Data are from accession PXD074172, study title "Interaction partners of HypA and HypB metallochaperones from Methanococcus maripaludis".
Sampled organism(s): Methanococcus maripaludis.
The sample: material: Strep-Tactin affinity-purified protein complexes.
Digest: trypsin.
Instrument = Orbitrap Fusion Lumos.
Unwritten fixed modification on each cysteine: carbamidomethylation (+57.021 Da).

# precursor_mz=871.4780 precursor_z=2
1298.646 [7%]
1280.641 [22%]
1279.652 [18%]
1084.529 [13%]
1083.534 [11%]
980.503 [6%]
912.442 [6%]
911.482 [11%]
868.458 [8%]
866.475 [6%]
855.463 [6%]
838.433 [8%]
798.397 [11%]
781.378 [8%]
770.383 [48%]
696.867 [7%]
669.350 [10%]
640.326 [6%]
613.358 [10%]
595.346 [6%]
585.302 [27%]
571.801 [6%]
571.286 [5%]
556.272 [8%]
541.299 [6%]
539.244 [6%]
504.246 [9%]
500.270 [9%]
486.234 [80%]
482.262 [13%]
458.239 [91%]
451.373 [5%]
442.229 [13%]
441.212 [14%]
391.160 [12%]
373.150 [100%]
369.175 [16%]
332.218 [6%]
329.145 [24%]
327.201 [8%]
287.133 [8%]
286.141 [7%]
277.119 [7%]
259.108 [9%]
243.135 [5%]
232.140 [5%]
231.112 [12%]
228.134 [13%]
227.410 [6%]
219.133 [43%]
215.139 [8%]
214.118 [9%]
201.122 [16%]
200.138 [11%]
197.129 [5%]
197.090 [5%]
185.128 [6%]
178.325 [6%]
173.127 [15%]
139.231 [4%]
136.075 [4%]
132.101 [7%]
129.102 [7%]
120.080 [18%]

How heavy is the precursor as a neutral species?
That works out to 1740.941 Da: (m/z − 1.00728) × 2.

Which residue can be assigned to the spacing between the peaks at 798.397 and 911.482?
Here the gap is 113.085, a match for leucine or isoleucine (L/I) with its residue mass of 113.084.

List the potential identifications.
VNDINLEIGDLTLISL - near certain

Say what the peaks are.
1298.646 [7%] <?>
1280.641 [22%] <b12-NH3>
1279.652 [18%] <b12-H2O>
1084.529 [13%] <b10 isotope>
1083.534 [11%] <b10>
980.503 [6%] <?>
912.442 [6%] <?>
911.482 [11%] <b8>
868.458 [8%] <?>
866.475 [6%] <?>
855.463 [6%] <?>
838.433 [8%] <?>
798.397 [11%] <b7>
781.378 [8%] <b7-NH3>
770.383 [48%] <?>
696.867 [7%] <?>
669.350 [10%] <b6>
640.326 [6%] <?>
613.358 [10%] <?>
595.346 [6%] <?>
585.302 [27%] <?>
571.801 [6%] <?>
571.286 [5%] <?>
556.272 [8%] <b5>
541.299 [6%] <?>
539.244 [6%] <b5-NH3>
504.246 [9%] <?>
500.270 [9%] <?>
486.234 [80%] <?>
482.262 [13%] <?>
458.239 [91%] <?>
451.373 [5%] <?>
442.229 [13%] <b4>
441.212 [14%] <?>
391.160 [12%] <?>
373.150 [100%] <?>
369.175 [16%] <?>
332.218 [6%] <y3>
329.145 [24%] <b3>
327.201 [8%] <?>
287.133 [8%] <?>
286.141 [7%] <int. IGD>
277.119 [7%] <?>
259.108 [9%] <?>
243.135 [5%] <?>
232.140 [5%] <?>
231.112 [12%] <?>
228.134 [13%] <?>
227.410 [6%] <?>
219.133 [43%] <y2>
215.139 [8%] <?>
214.118 [9%] <b2>
201.122 [16%] <y2-H2O>
200.138 [11%] <?>
197.129 [5%] <?>
197.090 [5%] <b2-NH3>
185.128 [6%] <?>
178.325 [6%] <?>
173.127 [15%] <?>
139.231 [4%] <?>
136.075 [4%] <?>
132.101 [7%] <y1>
129.102 [7%] <?>
120.080 [18%] <?>

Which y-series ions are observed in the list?
y1, y2 and y3.

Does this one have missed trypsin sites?
Missed cleavages: none.